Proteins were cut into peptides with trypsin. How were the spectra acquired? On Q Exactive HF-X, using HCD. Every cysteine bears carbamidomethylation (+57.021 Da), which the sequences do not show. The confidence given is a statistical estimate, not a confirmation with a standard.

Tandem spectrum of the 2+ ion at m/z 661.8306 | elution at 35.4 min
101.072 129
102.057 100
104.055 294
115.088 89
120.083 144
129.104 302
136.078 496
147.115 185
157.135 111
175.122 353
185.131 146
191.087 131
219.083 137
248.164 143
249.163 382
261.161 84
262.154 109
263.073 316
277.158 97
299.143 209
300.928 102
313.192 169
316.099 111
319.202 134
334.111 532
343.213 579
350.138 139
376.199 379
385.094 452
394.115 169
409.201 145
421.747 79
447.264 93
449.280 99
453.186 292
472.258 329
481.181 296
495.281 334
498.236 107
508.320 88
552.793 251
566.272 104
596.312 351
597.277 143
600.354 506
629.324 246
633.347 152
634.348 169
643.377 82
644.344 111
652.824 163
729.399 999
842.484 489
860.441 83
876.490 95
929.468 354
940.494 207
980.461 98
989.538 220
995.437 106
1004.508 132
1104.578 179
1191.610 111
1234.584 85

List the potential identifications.
MSDFIEKEPAR
Confidence: almost certain

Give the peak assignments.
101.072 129 ?
102.057 100 immonium E
104.055 294 immonium M
115.088 89 ?
120.083 144 immonium F
129.104 302 ?
136.078 496 ?
147.115 185 ?
157.135 111 ?
175.122 353 y1
185.131 146 ?
191.087 131 a2
219.083 137 b2
248.164 143 ?
249.163 382 ?
261.161 84 internal-FI
262.154 109 ?
263.073 316 ?
277.158 97 ?
299.143 209 ?
300.928 102 ?
313.192 169 ?
316.099 111 b3-H2O
319.202 134 ?
334.111 532 b3
343.213 579 y3
350.138 139 internal-SDF
376.199 379 ?
385.094 452 ?
394.115 169 ?
409.201 145 ?
421.747 79 y7++
447.264 93 ?
449.280 99 ?
453.186 292 a4
472.258 329 y4
481.181 296 b4
495.281 334 y8++
498.236 107 ?
508.320 88 ?
552.793 251 y9++
566.272 104 ?
596.312 351 y10++
597.277 143 ?
600.354 506 y5
629.324 246 ?
633.347 152 ?
634.348 169 ?
643.377 82 ?
644.344 111 ?
652.824 163 parent-H2O++
729.399 999 y6
842.484 489 y7
860.441 83 ?
876.490 95 ?
929.468 354 ?
940.494 207 ?
980.461 98 b8
989.538 220 ?
995.437 106 ?
1004.508 132 ?
1104.578 179 y9
1191.610 111 y10
1234.584 85 ?

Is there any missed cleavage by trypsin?
Uncut after K7; total 1.

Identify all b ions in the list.
b2, b3, b4 and b8.

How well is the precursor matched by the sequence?
Calculated m/z: 661.8241; error: +9.8 ppm.

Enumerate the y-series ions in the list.
y1, y3, y4, y5, y6, y7, y8, y9 and y10.